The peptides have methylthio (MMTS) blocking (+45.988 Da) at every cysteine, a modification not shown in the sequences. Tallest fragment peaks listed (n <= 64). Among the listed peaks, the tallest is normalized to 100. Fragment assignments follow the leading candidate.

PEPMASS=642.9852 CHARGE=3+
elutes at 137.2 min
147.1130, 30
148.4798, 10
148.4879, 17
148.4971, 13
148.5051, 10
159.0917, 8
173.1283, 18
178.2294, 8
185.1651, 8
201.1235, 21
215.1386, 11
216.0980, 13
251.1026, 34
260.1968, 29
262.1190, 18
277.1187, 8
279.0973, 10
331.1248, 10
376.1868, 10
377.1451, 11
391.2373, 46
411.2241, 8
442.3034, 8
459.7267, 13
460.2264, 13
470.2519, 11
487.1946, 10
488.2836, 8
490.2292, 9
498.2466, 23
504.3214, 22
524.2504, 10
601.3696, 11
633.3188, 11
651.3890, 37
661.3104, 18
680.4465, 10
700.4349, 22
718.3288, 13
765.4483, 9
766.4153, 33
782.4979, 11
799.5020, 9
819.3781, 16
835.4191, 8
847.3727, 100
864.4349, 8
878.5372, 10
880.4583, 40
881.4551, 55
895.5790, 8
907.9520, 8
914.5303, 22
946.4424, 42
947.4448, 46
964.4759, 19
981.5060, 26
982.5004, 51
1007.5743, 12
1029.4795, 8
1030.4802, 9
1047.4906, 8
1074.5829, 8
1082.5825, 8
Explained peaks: 147.11 [y1] | 260.20 [y2] | 391.24 [y3] | 504.32 [y4] | 651.39 [y5] | 766.42 [y6] | 880.46 [y7] | 981.51 [y8] | 262.12 [b3] | 498.25 [b5] | 661.31 [b6] | 718.33 [b7] | 847.37 [b8] | 946.44 [b9] | 1047.49 [b10] | 524.25 [b10 2+] | 964.48 [y8-NH3] | 1029.48 [b10-H2O] | 470.25 [a5] | 633.32 [a6] | 819.38 [a8] | 173.13 [internal-VT-CO] | 201.12 [internal-VT] | 216.10 [internal-TN] | 331.12 [internal-TND] | 376.19 [internal-DFI] | 377.15 [internal-NDF] | 487.19 [internal-HYGE] | 490.23 [internal-NDFI] | 947.44 [b9 13C] | 1030.48 [b10-H2O 13C]
Best candidate: GGFVHYGEVTNDFIMLK
Assignment confidence: confident
Modifications: none; Formula: C89H131N21O25S; Calculated monoisotopic mass: 1925.9346 Da; Precursor error: -0.4 ppm; Intensity explained: 61%; Bonds covered: 13 of 16; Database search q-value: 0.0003; Measured neutral mass: 1925.934 Da; Residues the ladder does not order: G1-F3, V4-H5

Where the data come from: The analysed material came from Mus musculus. The sample: strain: TSGFP trophoblast stem cell line; material: trophoblast stem cells; genotype: Tbl1x-3xFlag overexpression; treatment: PD0325901; dose: 3 µM; extract: anti-FLAG co-immunoprecipitation of nuclear extract, on-bead digest; method: Orbitrap Fusion Lumos. The sample was digested using trypsin. Fragment ions were generated by HCD.